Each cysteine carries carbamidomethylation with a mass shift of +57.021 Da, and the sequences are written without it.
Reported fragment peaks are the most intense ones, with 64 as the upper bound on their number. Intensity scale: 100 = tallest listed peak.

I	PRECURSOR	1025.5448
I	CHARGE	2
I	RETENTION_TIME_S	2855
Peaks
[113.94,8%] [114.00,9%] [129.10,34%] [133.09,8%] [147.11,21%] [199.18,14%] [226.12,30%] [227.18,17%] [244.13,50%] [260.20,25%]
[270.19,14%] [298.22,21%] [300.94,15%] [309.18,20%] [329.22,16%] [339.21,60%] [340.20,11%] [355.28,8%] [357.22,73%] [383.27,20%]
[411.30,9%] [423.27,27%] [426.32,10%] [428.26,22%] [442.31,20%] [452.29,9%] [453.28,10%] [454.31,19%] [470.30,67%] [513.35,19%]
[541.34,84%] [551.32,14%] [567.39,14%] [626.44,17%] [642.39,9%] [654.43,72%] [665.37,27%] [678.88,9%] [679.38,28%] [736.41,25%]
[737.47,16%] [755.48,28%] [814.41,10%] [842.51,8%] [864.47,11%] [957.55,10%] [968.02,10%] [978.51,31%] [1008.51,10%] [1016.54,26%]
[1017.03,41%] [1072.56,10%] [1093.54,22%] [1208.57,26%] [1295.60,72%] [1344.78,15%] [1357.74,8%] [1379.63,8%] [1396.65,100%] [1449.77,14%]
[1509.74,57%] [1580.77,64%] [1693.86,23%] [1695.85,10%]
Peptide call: DKLLALTSDDNQANQYLK (almost certain, 99%)
Intensity explained: 83%; Bonds covered: 17 of 17; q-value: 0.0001; Observed mass: 2049.075 Da; Stretches of unproven order: none
What each peak is: 1396.65 is y(12)+; 541.34 is b(5)+; 357.22 is b(3)+; 1295.60 is y(11)+; 654.43 is b(6)+; 470.30 is b(4)+; 1580.77 is y(14)+; 339.21 is b(3)-H2O+; 1509.74 is y(13)+; 244.13 is b(2)+; 1017.03 is p-NH3++; 129.10 is y(1)-H2O+; 978.51 is y(8)+; 226.12 is b(2)-H2O+; 755.48 is b(7)+; 423.27 is y(3)+; 665.37 is y(5)+; 1208.57 is y(10)+; 1016.54 is p-H2O++; 260.20 is y(2)+; 736.41 is y(6)+; 1693.86 is y(15)+; 1093.54 is y(9)+; 298.22 is LLA internal; 147.11 is y(1)+; 442.31 is a(4)+; 513.35 is a(5)+; 227.18 is LL internal; 626.44 is a(6)+; 329.22 is a(3)+; 737.47 is b(7)-H2O+; 551.32 is y(4)+; 199.18 is LL-CO internal; 864.47 is y(7)+; 968.02 is y(17)++; 453.28 is b(4)-NH3+; 814.41 is b(15)++; 1072.56 is b(10)+; 426.32 is KLLA internal; 452.29 is b(4)-H2O+; 411.30 is LLAL internal; 842.51 is b(8)+; 355.28 is KLL internal; 1379.63 is y(12)-NH3+

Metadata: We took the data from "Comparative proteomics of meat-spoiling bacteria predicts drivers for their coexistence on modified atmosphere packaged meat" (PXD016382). The sample: material: bacterial cells; medium: meat simulation medium; time: exponential growth phase. Proteolysis: trypsin. Instrument: Q Exactive HF-X (fragmentation by HCD).